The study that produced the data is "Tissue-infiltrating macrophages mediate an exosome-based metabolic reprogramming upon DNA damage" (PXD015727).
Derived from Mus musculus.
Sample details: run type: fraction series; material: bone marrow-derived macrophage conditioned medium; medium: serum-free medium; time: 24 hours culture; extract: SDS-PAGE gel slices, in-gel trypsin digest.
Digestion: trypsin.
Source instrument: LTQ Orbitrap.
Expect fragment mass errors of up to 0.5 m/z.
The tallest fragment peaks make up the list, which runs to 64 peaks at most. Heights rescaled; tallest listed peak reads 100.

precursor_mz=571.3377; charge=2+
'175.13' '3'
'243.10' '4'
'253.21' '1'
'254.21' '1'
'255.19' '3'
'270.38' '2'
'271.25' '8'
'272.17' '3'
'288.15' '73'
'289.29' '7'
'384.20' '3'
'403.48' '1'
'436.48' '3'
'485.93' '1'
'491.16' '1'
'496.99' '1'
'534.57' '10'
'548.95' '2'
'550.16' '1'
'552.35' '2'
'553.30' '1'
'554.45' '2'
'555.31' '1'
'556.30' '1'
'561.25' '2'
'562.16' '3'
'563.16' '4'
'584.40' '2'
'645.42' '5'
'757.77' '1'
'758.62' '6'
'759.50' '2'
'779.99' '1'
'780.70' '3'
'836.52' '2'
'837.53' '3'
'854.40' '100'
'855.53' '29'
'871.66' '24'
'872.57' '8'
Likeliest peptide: [Carbamidomethyl]-NVLINKDIR
How sure: fairly high
Alternatives: -
Theoretical neutral mass: 1140.6615 Da
Bonds covered: 5 of 8
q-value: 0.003
From protein: Calreticulin (Calr, P14211)
Position in protein: 154-162
Neutral mass: 1140.661 Da
Peak assignments:
m/z 175.13: y1
m/z 243.10: a2
m/z 271.25: b2
m/z 288.15: y2
m/z 384.20: b3
m/z 436.48: y7^2
m/z 645.42: y5
m/z 758.62: y6
m/z 759.50: y6 isotope
m/z 837.53: b7-17
m/z 854.40: b7
m/z 855.53: b7 isotope
m/z 871.66: y7
m/z 872.57: y7 isotope